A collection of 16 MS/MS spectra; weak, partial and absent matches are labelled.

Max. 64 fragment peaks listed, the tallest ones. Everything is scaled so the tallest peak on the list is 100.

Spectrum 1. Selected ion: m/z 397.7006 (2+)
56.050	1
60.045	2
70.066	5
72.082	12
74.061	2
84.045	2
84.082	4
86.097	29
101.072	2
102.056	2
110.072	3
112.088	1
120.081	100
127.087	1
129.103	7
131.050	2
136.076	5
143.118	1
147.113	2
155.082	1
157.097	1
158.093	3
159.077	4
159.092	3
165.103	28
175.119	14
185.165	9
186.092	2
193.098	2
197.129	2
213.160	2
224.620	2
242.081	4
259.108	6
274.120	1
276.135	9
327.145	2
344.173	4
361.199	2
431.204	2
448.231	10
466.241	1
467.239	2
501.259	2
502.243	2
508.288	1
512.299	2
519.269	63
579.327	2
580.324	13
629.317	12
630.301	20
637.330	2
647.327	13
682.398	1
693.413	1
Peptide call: AGFASWR, 65%
Peak identities:
56.050	1	none
60.045	2	imm(S)
70.066	5	none
72.082	12	none
74.061	2	none
84.045	2	none
84.082	4	none
86.097	29	none
101.072	2	a2
102.056	2	none
110.072	3	none
112.088	1	imm(R-NH3)
120.081	100	imm(F)
127.087	1	none
129.103	7	none
131.050	2	none
136.076	5	none
143.118	1	none
147.113	2	none
155.082	1	none
157.097	1	none
158.093	3	y1-NH3
159.077	4	internal AS
159.092	3	imm(W)
165.103	28	none
175.119	14	y1
185.165	9	none
186.092	2	none
193.098	2	none
197.129	2	none
213.160	2	none
224.620	2	none
242.081	4	none
259.108	6	none
274.120	1	internal SW
276.135	9	b3
327.145	2	none
344.173	4	y2-NH3
361.199	2	y2
431.204	2	y3-NH3
448.231	10	y3
466.241	1	none
467.239	2	none
501.259	2	y4-H2O
502.243	2	y4-NH3
508.288	1	none
512.299	2	none
519.269	63	y4
579.327	2	none
580.324	13	none
629.317	12	none
630.301	20	none
637.330	2	none
647.327	13	none
682.398	1	none
693.413	1	none

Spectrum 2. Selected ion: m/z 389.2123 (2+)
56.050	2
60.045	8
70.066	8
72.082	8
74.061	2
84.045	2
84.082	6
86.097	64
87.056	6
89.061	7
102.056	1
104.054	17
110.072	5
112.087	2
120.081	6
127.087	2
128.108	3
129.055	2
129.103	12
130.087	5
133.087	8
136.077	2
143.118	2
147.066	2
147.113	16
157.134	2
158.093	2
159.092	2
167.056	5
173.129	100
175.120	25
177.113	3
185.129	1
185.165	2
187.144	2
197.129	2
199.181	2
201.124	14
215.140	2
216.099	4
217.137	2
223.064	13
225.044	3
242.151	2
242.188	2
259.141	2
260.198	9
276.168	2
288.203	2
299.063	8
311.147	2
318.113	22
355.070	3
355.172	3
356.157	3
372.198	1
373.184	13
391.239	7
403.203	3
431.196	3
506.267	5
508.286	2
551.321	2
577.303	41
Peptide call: SLADMIK, 80%
Peak identities:
56.050	2	none
60.045	8	a1
70.066	8	none
72.082	8	none
74.061	2	none
84.045	2	none
84.082	6	imm(K-NH3)
86.097	64	imm(L/I)
87.056	6	none
89.061	7	none
102.056	1	none
104.054	17	imm(M)
110.072	5	none
112.087	2	none
120.081	6	none
127.087	2	none
128.108	3	none
129.055	2	none
129.103	12	y1-H2O
130.087	5	y1-NH3
133.087	8	none
136.077	2	none
143.118	2	none
147.066	2	none
147.113	16	y1
157.134	2	internal LA-CO
158.093	2	none
159.092	2	none
167.056	5	none
173.129	100	a2
175.120	25	none
177.113	3	none
185.129	1	internal LA
185.165	2	none
187.144	2	none
197.129	2	none
199.181	2	none
201.124	14	b2
215.140	2	none
216.099	4	none
217.137	2	none
223.064	13	none
225.044	3	none
242.151	2	none
242.188	2	y2-H2O
259.141	2	none
260.198	9	y2
276.168	2	none
288.203	2	none
299.063	8	none
311.147	2	none
318.113	22	internal ADM
355.070	3	none
355.172	3	none
356.157	3	none
372.198	1	none
373.184	13	none
391.239	7	y3
403.203	3	none
431.196	3	internal LADM
506.267	5	y4
508.286	2	none
551.321	2	none
577.303	41	y5

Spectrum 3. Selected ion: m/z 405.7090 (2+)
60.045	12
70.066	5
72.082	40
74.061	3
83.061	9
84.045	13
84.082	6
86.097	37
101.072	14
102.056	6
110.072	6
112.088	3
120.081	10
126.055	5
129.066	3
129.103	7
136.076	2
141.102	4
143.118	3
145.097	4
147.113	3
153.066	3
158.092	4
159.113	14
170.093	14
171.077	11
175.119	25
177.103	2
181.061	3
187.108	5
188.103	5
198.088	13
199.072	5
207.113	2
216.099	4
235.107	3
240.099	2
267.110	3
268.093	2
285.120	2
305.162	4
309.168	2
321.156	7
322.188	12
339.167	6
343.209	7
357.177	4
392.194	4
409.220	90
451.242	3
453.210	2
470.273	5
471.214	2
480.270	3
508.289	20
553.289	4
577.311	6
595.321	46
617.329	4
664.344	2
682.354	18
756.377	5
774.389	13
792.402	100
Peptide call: QSSVSFR, 98%
Peak identities:
60.045	12	imm(S)
70.066	5	none
72.082	40	imm(V)
74.061	3	none
83.061	9	none
84.045	13	imm(Q-NH3)
84.082	6	none
86.097	37	none
101.072	14	a1
102.056	6	none
110.072	6	none
112.088	3	imm(R-NH3)
120.081	10	imm(F)
126.055	5	none
129.066	3	none
129.103	7	none
136.076	2	none
141.102	4	none
143.118	3	none
145.097	4	none
147.113	3	none
153.066	3	none
158.092	4	y1-NH3
159.113	14	internal SV-CO
170.093	14	none
171.077	11	none
175.119	25	y1
177.103	2	none
181.061	3	none
187.108	5	internal SV
188.103	5	a2
198.088	13	b2-H2O
199.072	5	b2-NH3
207.113	2	internal SF-CO
216.099	4	b2
235.107	3	internal SF
240.099	2	none
267.110	3	none
268.093	2	none
285.120	2	b3-H2O
305.162	4	y2-NH3
309.168	2	none
321.156	7	none
322.188	12	y2
339.167	6	none
343.209	7	none
357.177	4	none
392.194	4	y3-NH3
409.220	90	y3
451.242	3	none
453.210	2	none
470.273	5	none
471.214	2	none
480.270	3	none
508.289	20	y4
553.289	4	none
577.311	6	y5-H2O
595.321	46	y5
617.329	4	none
664.344	2	y6-H2O
682.354	18	y6
756.377	5	none
774.389	13	none
792.402	100	none

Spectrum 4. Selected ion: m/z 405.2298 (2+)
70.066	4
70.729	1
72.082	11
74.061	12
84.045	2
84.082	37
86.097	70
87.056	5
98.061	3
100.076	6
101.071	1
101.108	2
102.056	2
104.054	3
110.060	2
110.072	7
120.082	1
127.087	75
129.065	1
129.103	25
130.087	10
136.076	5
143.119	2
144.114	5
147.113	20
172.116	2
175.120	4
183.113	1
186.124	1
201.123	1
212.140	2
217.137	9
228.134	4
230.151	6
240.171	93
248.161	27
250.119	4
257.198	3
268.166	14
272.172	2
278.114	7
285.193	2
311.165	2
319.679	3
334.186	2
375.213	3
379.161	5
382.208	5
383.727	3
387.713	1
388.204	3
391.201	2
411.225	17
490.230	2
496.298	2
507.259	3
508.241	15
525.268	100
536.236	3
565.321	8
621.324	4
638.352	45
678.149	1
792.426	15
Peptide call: no reliable match

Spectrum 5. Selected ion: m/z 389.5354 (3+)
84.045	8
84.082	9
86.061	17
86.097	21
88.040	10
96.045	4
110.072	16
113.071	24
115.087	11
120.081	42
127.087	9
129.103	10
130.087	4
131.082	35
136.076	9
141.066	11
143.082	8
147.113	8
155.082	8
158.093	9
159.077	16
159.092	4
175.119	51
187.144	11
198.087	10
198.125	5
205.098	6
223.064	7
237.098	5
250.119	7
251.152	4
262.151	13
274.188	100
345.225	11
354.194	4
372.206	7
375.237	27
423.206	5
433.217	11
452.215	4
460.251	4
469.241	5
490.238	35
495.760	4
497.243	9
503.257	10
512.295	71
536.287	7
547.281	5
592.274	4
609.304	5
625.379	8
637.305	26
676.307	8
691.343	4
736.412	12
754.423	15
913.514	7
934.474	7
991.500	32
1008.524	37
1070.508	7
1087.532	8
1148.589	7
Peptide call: not identified

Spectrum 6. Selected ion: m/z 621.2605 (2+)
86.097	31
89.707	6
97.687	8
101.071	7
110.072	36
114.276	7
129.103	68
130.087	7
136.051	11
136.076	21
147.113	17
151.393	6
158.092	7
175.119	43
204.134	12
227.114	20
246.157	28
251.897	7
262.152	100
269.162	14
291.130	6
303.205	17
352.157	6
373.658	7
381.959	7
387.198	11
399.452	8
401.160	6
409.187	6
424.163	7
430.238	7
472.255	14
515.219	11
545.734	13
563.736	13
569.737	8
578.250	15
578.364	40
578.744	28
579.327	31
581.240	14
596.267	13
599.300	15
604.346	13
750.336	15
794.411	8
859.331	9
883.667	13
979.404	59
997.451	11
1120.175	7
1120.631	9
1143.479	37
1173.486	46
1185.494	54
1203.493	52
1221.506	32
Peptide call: unknown

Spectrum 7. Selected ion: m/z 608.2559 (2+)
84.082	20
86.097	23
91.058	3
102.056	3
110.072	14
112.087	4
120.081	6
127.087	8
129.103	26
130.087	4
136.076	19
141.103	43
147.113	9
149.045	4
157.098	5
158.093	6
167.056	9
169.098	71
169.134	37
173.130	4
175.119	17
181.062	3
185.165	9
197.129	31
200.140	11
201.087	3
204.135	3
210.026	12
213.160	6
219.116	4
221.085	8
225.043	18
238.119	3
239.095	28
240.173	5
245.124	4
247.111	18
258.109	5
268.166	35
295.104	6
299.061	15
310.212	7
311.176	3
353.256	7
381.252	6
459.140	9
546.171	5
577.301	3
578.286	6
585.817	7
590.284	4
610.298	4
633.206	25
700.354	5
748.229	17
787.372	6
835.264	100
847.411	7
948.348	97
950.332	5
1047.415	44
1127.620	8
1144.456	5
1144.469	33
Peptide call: unidentified

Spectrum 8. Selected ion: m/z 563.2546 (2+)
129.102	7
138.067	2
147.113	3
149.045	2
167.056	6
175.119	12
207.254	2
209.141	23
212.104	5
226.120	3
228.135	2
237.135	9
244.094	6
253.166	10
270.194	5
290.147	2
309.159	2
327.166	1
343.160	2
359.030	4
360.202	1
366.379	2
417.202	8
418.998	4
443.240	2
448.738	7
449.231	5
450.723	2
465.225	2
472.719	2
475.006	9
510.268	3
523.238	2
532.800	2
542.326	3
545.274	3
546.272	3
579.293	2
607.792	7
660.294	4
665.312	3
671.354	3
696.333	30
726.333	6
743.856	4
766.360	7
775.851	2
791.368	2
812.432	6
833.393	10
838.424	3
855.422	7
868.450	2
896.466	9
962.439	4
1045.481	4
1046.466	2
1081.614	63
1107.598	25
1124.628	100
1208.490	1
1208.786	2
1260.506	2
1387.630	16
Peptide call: not identified

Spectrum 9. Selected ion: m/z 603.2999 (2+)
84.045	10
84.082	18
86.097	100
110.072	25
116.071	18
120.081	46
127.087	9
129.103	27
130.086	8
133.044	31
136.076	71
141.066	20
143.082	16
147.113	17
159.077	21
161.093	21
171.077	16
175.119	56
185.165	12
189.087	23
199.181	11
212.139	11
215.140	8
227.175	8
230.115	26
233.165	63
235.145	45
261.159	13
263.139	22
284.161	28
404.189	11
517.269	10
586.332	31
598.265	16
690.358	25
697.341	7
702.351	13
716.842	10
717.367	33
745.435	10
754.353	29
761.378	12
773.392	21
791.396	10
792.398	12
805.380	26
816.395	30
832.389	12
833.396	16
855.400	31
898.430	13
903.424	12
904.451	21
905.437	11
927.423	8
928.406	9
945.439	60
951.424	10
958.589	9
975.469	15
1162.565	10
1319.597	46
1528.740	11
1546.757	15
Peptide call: FIENGQINDR, 95%
Peak identities:
84.045	10	imm(E-H2O)
84.082	18	none
86.097	100	imm(L/I)
110.072	25	none
116.071	18	none
120.081	46	imm(F)
127.087	9	none
129.103	27	none
130.086	8	none
133.044	31	none
136.076	71	none
141.066	20	none
143.082	16	none
147.113	17	none
159.077	21	none
161.093	21	none
171.077	16	none
175.119	56	y1
185.165	12	none
189.087	23	none
199.181	11	none
212.139	11	none
215.140	8	none
227.175	8	none
230.115	26	none
233.165	63	a2
235.145	45	none
261.159	13	b2
263.139	22	none
284.161	28	none
404.189	11	y3
517.269	10	y4
586.332	31	none
598.265	16	none
690.358	25	none
697.341	7	none
702.351	13	y6
716.842	10	none
717.367	33	none
745.435	10	none
754.353	29	none
761.378	12	none
773.392	21	none
791.396	10	none
792.398	12	none
805.380	26	none
816.395	30	y7
832.389	12	none
833.396	16	none
855.400	31	none
898.430	13	none
903.424	12	none
904.451	21	none
905.437	11	none
927.423	8	y8-H2O
928.406	9	y8-NH3
945.439	60	y8
951.424	10	none
958.589	9	none
975.469	15	none
1162.565	10	none
1319.597	46	none
1528.740	11	none
1546.757	15	none

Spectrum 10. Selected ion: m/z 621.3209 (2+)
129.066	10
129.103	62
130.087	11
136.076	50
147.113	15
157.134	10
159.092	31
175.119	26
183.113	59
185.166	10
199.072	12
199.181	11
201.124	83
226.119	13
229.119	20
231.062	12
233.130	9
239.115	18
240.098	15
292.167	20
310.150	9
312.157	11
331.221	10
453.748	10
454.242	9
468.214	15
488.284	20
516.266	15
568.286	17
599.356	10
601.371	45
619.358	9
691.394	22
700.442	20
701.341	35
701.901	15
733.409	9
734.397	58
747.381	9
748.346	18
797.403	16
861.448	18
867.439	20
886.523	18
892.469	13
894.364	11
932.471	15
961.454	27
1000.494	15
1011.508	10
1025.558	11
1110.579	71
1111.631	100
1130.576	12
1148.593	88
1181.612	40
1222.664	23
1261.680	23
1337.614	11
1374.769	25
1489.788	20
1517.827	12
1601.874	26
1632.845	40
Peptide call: no reliable match

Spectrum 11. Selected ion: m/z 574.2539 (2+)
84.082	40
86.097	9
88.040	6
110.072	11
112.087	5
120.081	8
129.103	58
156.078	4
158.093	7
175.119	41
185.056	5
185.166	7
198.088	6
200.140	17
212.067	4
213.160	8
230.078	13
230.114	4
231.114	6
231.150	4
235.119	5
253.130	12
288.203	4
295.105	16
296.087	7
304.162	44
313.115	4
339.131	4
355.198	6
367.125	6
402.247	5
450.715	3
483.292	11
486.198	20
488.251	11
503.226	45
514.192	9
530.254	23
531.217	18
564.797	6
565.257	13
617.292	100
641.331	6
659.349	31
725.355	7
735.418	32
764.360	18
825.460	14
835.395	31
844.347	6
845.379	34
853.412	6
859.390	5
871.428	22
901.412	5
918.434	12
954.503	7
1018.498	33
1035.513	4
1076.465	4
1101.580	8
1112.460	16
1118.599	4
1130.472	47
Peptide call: unknown

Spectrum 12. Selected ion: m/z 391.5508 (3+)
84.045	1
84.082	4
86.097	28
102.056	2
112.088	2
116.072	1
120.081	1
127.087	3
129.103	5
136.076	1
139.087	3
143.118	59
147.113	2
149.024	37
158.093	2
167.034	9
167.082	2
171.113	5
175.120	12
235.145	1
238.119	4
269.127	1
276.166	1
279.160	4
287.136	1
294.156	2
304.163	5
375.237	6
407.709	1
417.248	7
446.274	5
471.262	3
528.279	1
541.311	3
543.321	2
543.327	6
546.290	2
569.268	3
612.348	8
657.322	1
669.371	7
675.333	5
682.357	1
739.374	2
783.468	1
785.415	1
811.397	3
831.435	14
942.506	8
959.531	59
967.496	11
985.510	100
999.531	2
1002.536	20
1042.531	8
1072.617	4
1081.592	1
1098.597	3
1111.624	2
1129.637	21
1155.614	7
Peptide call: no confident match

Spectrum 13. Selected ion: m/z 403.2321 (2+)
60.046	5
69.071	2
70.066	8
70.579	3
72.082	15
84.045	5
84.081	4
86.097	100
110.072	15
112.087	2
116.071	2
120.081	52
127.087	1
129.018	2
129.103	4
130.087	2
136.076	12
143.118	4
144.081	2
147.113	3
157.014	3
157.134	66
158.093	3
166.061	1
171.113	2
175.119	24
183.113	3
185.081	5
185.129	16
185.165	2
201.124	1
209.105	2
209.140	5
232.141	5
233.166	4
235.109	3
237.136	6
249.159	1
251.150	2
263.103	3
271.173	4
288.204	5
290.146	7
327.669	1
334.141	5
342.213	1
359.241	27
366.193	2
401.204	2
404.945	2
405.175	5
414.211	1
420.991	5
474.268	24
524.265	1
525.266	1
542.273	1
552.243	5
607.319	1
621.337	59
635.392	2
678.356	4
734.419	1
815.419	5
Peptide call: ALFDAIR, 95%
Peak identities:
60.046	5	none
69.071	2	none
70.066	8	none
70.579	3	none
72.082	15	none
84.045	5	none
84.081	4	none
86.097	100	imm(L/I)
110.072	15	none
112.087	2	imm(R-NH3)
116.071	2	none
120.081	52	imm(F)
127.087	1	none
129.018	2	none
129.103	4	none
130.087	2	none
136.076	12	none
143.118	4	none
144.081	2	none
147.113	3	none
157.014	3	none
157.134	66	a2
158.093	3	y1-NH3
166.061	1	none
171.113	2	none
175.119	24	y1
183.113	3	none
185.081	5	none
185.129	16	b2
185.165	2	none
201.124	1	none
209.105	2	none
209.140	5	none
232.141	5	none
233.166	4	none
235.109	3	internal FD-CO
237.136	6	none
249.159	1	none
251.150	2	none
263.103	3	internal FD
271.173	4	none
288.204	5	y2
290.146	7	none
327.669	1	none
334.141	5	internal FDA
342.213	1	y3-NH3
359.241	27	y3
366.193	2	none
401.204	2	none
404.945	2	none
405.175	5	none
414.211	1	none
420.991	5	none
474.268	24	y4
524.265	1	none
525.266	1	none
542.273	1	none
552.243	5	none
607.319	1	none
621.337	59	y5
635.392	2	none
678.356	4	none
734.419	1	y6
815.419	5	none

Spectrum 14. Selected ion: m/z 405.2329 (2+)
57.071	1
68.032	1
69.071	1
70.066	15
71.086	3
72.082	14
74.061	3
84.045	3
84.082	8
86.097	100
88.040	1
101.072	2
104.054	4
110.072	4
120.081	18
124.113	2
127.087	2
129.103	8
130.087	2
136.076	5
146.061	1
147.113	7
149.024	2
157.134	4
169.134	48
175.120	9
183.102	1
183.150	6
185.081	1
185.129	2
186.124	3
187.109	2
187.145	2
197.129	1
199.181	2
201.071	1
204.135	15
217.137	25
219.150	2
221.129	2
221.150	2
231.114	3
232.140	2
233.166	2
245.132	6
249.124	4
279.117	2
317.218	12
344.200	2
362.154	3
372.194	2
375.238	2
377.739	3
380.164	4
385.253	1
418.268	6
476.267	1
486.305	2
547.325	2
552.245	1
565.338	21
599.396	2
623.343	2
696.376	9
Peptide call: LMFTIGK, 95%
Peak identities:
57.071	1	none
68.032	1	none
69.071	1	none
70.066	15	none
71.086	3	none
72.082	14	none
74.061	3	imm(T)
84.045	3	none
84.082	8	imm(K-NH3)
86.097	100	imm(L/I)
88.040	1	none
101.072	2	none
104.054	4	imm(M)
110.072	4	none
120.081	18	imm(F)
124.113	2	none
127.087	2	none
129.103	8	y1-H2O
130.087	2	y1-NH3
136.076	5	none
146.061	1	none
147.113	7	y1
149.024	2	none
157.134	4	none
169.134	48	none
175.120	9	none
183.102	1	none
183.150	6	none
185.081	1	none
185.129	2	none
186.124	3	y2-H2O
187.109	2	y2-NH3
187.145	2	none
197.129	1	none
199.181	2	none
201.071	1	none
204.135	15	y2
217.137	25	a2
219.150	2	none
221.129	2	internal FT-CO
221.150	2	none
231.114	3	internal FT-H2O
232.140	2	none
233.166	2	none
245.132	6	b2
249.124	4	internal FT
279.117	2	internal MF
317.218	12	y3
344.200	2	none
362.154	3	internal MFT-H2O
372.194	2	none
375.238	2	none
377.739	3	none
380.164	4	internal MFT
385.253	1	none
418.268	6	y4
476.267	1	none
486.305	2	none
547.325	2	y5-H2O
552.245	1	none
565.338	21	y5
599.396	2	none
623.343	2	none
696.376	9	y6

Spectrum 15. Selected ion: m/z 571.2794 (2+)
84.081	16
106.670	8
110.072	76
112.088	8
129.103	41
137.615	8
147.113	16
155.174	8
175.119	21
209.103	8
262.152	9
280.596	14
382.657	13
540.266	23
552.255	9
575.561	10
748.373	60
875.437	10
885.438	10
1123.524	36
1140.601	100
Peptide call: unidentified

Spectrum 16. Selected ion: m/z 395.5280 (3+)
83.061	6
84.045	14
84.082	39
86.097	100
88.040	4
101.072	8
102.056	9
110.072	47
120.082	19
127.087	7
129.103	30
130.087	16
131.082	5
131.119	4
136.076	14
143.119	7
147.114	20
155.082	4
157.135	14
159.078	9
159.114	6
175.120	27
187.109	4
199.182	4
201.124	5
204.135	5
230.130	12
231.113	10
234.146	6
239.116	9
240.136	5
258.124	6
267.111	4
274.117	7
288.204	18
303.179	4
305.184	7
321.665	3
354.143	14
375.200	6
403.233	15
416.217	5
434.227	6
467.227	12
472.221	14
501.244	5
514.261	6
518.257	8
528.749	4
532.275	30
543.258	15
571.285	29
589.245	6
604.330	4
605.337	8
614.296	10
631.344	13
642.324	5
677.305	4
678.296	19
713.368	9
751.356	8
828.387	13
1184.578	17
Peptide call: QINSQFYER, 65%
Peak identities:
83.061	6	none
84.045	14	imm(E-H2O)
84.082	39	none
86.097	100	imm(L/I)
88.040	4	none
101.072	8	a1
102.056	9	imm(E)
110.072	47	none
120.082	19	imm(F)
127.087	7	none
129.103	30	none
130.087	16	none
131.082	5	none
131.119	4	none
136.076	14	imm(Y)
143.119	7	none
147.114	20	none
155.082	4	none
157.135	14	none
159.078	9	none
159.114	6	none
175.120	27	y1
187.109	4	none
199.182	4	none
201.124	5	none
204.135	5	none
230.130	12	none
231.113	10	none
234.146	6	none
239.116	9	none
240.136	5	none
258.124	6	none
267.111	4	none
274.117	7	none
288.204	18	none
303.179	4	none
305.184	7	none
321.665	3	none
354.143	14	none
375.200	6	none
403.233	15	none
416.217	5	none
434.227	6	none
467.227	12	y3
472.221	14	y7++
501.244	5	none
514.261	6	none
518.257	8	none
528.749	4	none
532.275	30	none
543.258	15	none
571.285	29	b5
589.245	6	none
604.330	4	none
605.337	8	none
614.296	10	y4
631.344	13	none
642.324	5	none
677.305	4	none
678.296	19	none
713.368	9	none
751.356	8	none
828.387	13	none
1184.578	17	p

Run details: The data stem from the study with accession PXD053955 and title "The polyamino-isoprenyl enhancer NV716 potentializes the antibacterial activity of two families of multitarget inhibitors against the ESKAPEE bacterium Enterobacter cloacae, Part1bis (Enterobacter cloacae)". The sample was sourced from Enterobacter cloacae. Protein cleavage by trypsin. Source instrument: Q Exactive Plus. Note that fragments of known charge are reported as if singly charged.